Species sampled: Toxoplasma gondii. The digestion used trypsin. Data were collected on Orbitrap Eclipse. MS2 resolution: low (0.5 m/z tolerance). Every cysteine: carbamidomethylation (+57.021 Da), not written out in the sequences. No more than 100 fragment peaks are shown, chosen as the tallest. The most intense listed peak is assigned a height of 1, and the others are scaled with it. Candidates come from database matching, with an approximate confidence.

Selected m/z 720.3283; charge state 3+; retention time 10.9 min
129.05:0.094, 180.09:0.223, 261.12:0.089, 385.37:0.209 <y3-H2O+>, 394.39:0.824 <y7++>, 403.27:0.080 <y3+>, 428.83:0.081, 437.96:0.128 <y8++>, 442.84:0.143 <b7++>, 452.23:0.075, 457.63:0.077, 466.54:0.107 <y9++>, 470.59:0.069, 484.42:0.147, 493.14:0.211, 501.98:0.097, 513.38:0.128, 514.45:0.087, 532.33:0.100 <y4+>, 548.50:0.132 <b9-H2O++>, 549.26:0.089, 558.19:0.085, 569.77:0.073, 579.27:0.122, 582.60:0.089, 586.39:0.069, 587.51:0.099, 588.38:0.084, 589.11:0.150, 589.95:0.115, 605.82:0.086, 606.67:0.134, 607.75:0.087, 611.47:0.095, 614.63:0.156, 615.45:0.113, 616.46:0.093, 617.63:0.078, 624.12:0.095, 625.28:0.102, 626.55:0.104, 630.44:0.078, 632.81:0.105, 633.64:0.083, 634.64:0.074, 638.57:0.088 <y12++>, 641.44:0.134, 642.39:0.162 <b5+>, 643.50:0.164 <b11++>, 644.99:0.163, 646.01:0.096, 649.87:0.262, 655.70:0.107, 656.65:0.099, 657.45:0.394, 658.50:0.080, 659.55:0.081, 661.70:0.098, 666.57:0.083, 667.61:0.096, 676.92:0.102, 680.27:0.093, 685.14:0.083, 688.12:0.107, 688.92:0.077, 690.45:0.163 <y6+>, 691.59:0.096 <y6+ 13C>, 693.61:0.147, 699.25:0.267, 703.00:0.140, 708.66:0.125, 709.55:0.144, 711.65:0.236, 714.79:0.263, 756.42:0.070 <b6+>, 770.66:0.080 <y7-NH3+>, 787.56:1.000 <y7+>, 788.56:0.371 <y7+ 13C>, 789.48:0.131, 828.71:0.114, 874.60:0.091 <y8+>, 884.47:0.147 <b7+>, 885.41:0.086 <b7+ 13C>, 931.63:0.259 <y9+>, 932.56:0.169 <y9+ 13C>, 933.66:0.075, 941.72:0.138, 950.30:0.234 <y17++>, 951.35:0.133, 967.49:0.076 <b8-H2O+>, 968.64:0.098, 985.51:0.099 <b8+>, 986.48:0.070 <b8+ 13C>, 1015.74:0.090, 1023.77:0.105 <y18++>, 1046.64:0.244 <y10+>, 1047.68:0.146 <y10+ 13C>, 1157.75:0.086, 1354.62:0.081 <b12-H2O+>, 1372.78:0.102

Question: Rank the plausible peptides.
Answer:
* IM[Oxidation]DEHNQTQDGSPGTEQKK (99%)

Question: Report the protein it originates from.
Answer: Brf1p family coiled coil protein (TGME49_232440, A0A125YMJ4), residues 320 to 338.

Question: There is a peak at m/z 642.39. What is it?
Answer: The ion at m/z 642.39 is b5+, corresponding to the first 5 residues (IMDEH), charge 1+.